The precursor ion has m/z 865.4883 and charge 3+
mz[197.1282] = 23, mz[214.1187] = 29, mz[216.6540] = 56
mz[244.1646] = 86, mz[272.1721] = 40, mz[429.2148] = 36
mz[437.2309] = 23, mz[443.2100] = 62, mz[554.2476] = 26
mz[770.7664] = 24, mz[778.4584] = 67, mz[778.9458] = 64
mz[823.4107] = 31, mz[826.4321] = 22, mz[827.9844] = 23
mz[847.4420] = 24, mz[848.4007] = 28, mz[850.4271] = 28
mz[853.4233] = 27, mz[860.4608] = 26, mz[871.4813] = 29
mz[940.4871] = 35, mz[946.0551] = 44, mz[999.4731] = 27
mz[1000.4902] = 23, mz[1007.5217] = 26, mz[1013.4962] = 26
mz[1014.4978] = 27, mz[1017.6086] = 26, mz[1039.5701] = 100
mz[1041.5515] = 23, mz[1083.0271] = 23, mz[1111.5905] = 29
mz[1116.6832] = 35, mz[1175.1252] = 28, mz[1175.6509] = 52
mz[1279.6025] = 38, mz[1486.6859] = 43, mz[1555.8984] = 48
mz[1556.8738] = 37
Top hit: GGVASGFKHVVPNEVVVQRLFQVK
Confidence in the match: 90%
Mods: none | Formula: C119H192N34O31 | Calculated mass: 2593.4493 Da | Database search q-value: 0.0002 | Observed mass: 2593.443 Da | Residues whose order the peaks leave open: G1-V3, A4-G6, F7-K8, H9-V10, P12-V15, V17-Q22, V23-K24
Peak annotations:
mz[197.1282] = 23 <none>, mz[214.1187] = 29 <b3>, mz[216.6540] = 56 <none>
mz[244.1646] = 86 <none>, mz[272.1721] = 40 <none>, mz[429.2148] = 36 <b6>
mz[437.2309] = 23 <none>, mz[443.2100] = 62 <none>, mz[554.2476] = 26 <none>
mz[770.7664] = 24 <none>, mz[778.4584] = 67 <y13++>, mz[778.9458] = 64 <none>
mz[823.4107] = 31 <b9-H2O>, mz[826.4321] = 22 <none>, mz[827.9844] = 23 <y14++>
mz[847.4420] = 24 <none>, mz[848.4007] = 28 <none>, mz[850.4271] = 28 <none>
mz[853.4233] = 27 <none>, mz[860.4608] = 26 <none>, mz[871.4813] = 29 <none>
mz[940.4871] = 35 <b10>, mz[946.0551] = 44 <y16++>, mz[999.4731] = 27 <none>
mz[1000.4902] = 23 <none>, mz[1007.5217] = 26 <none>, mz[1013.4962] = 26 <none>
mz[1014.4978] = 27 <none>, mz[1017.6086] = 26 <y8>, mz[1039.5701] = 100 <b11>
mz[1041.5515] = 23 <none>, mz[1083.0271] = 23 <none>, mz[1111.5905] = 29 <none>
mz[1116.6832] = 35 <y9>, mz[1175.1252] = 28 <b22++>, mz[1175.6509] = 52 <none>
mz[1279.6025] = 38 <none>, mz[1486.6859] = 43 <none>, mz[1555.8984] = 48 <y13>
mz[1556.8738] = 37 <none>

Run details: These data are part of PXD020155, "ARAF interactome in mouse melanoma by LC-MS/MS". Sample from Mus musculus. Enzyme used for proteolysis: trypsin. The instrument in this experiment was Q Exactive HF-X; ions were fragmented by HCD.